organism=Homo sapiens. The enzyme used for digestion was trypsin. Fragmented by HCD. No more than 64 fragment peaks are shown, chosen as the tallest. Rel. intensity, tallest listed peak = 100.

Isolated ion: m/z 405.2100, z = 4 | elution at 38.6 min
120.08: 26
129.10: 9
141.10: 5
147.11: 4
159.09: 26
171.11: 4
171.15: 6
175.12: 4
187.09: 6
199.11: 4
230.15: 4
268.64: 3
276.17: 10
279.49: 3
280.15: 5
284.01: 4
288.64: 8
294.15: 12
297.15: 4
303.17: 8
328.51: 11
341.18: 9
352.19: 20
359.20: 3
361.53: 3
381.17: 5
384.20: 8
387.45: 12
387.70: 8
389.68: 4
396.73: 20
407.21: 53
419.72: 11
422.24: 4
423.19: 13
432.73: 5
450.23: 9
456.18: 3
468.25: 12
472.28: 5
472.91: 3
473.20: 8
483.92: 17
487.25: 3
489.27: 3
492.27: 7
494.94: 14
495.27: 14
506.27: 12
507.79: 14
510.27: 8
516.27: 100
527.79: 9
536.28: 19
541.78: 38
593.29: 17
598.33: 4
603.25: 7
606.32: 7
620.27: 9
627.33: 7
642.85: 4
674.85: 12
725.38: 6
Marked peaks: 120.08 [Imm-F] | 129.10 [y1-H2O] | 141.10 [a2] | 147.11 [y1] | 171.11 [int(PT-CO)] | 199.11 [int(PT)] | 230.15 [y2-CH4SO] | 268.64 [y4^2] | 280.15 [b7^3] | 294.15 [y2] | 359.20 [y3-CH4SO] | 361.53 [b9^3] | 387.45 [y12^4] | 387.70 [y12^4 iso1] | 407.21 [b4] | 419.72 [b7^2] | 423.19 [y3] | 450.23 [y10^3] | 468.25 [b8^2] | 472.28 [y4-CH4SO] | 483.92 [y11^3] | 516.27 [y12^3] | 536.28 [y4] | 541.78 [b9^2] | 598.33 [b10^2] | 606.32 [y9^2] | 642.85 [y10-CH4SO^2] | 674.85 [y10^2] | 725.38 [y11^2]
Peptide call: APTHQRFPFLEM(ox)K
Estimated confidence: 0.90
Calculated monoisotopic mass: 1616.8133 Da
Share of listed intensity explained: 58%
Neutral mass: 1616.811 Da
Residues whose order the peaks leave open: Q5-F7